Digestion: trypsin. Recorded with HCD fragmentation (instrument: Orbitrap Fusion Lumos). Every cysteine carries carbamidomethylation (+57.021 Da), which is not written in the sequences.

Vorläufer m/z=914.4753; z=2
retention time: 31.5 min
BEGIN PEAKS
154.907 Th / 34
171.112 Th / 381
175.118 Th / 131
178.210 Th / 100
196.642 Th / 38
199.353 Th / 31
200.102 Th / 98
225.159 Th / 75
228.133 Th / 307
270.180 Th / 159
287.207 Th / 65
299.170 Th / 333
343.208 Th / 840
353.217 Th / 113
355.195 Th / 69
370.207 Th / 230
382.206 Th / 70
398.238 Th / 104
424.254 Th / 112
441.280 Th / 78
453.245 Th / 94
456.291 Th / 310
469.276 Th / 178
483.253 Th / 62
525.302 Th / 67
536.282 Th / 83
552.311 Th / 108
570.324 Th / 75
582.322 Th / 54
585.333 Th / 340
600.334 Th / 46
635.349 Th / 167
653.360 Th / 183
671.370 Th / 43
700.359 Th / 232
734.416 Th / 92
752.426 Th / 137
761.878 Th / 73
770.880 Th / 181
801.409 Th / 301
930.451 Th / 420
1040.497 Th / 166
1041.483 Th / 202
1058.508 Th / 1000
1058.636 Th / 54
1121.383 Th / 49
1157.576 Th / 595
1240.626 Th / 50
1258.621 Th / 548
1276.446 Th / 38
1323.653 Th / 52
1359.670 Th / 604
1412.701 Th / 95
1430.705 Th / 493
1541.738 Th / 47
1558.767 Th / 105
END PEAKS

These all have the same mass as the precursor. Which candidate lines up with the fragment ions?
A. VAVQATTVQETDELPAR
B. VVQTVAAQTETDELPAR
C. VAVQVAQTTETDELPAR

Best fit: A

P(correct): 99%
Assignments: 1058.51: y9, 343.21: y3, 1359.67: y12, 1157.58: y10, 1258.62: y11, 1430.71: y13, 930.45: y8, 171.11: b2, 585.33: y5, 299.17: AVQ internal, 456.29: y4, 228.13: VQ internal, 801.41: y7, 700.36: y6, 370.21: AVQA internal, 1041.48: y9-NH3, 653.36: b7-H2O, 770.88: y14-H2O++, 469.28: b5, 1040.50: y9-H2O, 270.18: b3, 752.43: b8-H2O, 175.12: y1, 552.31: b6-H2O, 1558.77: y14, 398.24: b4, 200.10: QA internal, 1412.70: y13-H2O, 441.28: a5, 570.32: b6, 1541.74: y14-NH3, 671.37: b7